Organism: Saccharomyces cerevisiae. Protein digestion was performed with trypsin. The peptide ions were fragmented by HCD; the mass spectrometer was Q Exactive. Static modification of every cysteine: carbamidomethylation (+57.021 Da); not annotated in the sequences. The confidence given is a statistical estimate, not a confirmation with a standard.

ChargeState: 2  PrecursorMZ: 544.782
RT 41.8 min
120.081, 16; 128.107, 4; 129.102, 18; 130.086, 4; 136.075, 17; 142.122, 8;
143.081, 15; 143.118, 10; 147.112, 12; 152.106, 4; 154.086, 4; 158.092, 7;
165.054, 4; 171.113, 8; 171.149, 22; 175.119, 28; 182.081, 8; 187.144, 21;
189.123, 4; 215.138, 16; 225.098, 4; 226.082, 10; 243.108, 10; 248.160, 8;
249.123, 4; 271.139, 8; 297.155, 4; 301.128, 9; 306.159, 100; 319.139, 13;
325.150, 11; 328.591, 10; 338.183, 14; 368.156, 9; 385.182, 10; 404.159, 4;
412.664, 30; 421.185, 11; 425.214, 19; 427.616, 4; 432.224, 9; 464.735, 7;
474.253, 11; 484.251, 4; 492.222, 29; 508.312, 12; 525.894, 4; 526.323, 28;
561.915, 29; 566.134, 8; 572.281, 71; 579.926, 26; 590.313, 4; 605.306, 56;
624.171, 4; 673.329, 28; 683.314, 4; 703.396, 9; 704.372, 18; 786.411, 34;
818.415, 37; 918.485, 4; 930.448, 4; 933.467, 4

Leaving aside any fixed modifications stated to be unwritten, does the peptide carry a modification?
No, nothing to report.

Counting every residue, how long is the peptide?
10 residues long.

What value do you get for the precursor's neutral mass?
1087.549 Da, obtained as 2 × (m/z − 1.00728).

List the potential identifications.
AAQNVLADMR
Certainty: 0.99

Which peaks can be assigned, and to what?
306.16 is y2, 605.31 is y5, 818.42 is y7, 492.22 is y4, 175.12 is y1, 704.37 is y6, 143.08 is b2, 421.19 is y3, 385.18 is b4, 368.16 is b4-NH3, 271.14 is b3, 158.09 is y1-NH3, 464.74 is y8-H2O^2+, 404.16 is y3-NH3, 484.25 is b5

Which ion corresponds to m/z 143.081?
For m/z 143.081, the assignment is b2: the first 2 residues (AA), charge 1+.